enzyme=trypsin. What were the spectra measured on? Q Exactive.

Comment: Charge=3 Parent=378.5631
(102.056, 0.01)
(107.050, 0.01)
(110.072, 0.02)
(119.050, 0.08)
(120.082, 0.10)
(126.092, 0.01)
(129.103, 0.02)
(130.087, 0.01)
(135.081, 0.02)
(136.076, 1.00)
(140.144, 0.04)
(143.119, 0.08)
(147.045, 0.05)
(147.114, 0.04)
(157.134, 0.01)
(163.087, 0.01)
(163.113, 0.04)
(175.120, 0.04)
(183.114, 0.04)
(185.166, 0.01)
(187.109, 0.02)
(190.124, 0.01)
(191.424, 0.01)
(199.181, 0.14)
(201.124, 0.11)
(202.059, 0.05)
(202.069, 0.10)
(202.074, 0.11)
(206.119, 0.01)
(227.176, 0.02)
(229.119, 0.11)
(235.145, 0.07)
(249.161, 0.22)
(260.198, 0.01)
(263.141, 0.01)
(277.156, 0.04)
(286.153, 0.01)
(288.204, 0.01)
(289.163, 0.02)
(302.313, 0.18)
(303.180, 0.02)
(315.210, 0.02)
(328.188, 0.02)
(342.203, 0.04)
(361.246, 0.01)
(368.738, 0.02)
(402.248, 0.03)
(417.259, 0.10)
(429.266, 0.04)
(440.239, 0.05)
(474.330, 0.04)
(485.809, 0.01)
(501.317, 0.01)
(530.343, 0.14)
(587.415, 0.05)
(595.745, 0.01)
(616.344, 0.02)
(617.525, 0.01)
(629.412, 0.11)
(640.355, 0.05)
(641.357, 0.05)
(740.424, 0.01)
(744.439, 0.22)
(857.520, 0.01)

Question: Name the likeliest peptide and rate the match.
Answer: YLLDVLNRK (0.99)

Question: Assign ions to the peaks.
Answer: 136.076 (immonium Y), 744.439 (y6), 249.161 (a2), 530.343 (y4), 199.181 (int. LL-28), 229.119 (int. LD), 629.412 (y5), 201.124 (int. LD-28), 417.259 (y3), 277.156 (b2), 342.203 (int. LLD), 429.266 (y7(2+)), 147.114 (y1), 129.103 (y1-18), 227.176 (int. LL), 315.210 (y5(2+)), 328.188 (int. LDV), 130.087 (y1-17), 485.809 (y8(2+)), 857.520 (y7)

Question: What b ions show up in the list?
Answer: b2.

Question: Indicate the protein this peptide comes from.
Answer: Tubulin gamma complex component 3 (TUBGCP3, E1BNG7), residues 543 to 551.

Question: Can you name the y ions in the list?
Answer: y1, y3, y4, y5, y6, y7 and y8.